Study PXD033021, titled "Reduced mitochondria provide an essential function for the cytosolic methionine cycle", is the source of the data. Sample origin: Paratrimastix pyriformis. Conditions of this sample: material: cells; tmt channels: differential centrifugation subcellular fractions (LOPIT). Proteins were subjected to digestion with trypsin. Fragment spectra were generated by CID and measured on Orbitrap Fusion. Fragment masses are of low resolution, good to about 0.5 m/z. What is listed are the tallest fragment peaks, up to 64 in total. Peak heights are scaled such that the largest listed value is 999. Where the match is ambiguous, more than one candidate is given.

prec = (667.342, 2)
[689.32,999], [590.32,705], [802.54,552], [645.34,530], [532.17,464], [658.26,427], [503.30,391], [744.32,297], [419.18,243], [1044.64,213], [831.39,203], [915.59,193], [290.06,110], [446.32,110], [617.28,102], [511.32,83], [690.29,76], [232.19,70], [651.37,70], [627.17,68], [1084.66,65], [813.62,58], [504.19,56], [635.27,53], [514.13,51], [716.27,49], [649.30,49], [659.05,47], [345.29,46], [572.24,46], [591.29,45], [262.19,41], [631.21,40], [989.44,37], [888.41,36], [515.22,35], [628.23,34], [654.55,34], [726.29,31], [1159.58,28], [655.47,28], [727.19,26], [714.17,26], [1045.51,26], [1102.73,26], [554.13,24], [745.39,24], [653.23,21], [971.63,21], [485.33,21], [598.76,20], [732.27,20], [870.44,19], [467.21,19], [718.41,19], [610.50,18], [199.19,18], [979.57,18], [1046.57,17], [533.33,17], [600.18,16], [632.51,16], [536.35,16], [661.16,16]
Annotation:
ion	m/z
y2 +GR	232.19
y3 +I	345.29
y4 +T	446.32
y5 +G	503.30
y6 +S	590.32
y7 +V	689.32
y8 +I	802.54
y9 +L	915.59
y10 +E	1044.64
b2 +C(cam)E	290.06
b3 +E	419.18
b4 +L	532.17
b5 +I	645.34
b6 +V	744.32
b7 +S	831.39
b8 +G	888.41
b9 +T	989.44
b11 +IG	1159.58
y5-H2O	485.33
y6-H2O	572.24
b4-H2O	514.13
b6-H2O	726.29
b8-H2O	870.44
b10-H2O	1084.66
a2	262.19
a5	617.28
prec-H2O²⁺	658.26
b4 13C	533.33
y6 13C	591.29
y7 13C	690.29
b6 13C	745.39
y10 13C	1045.51
Putative peptide: C(cam)EELIVSGTIGR (confidence 0.99)
Modified residues: carbamidomethylation on C1; Elemental formula: C55H96N16O20S; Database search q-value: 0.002; Protein match: 60S ribosomal protein L13a (PAPYR_5686, A0ABQ8UI61); Protein positions: 54-65; Stretches of unproven order: C1-E2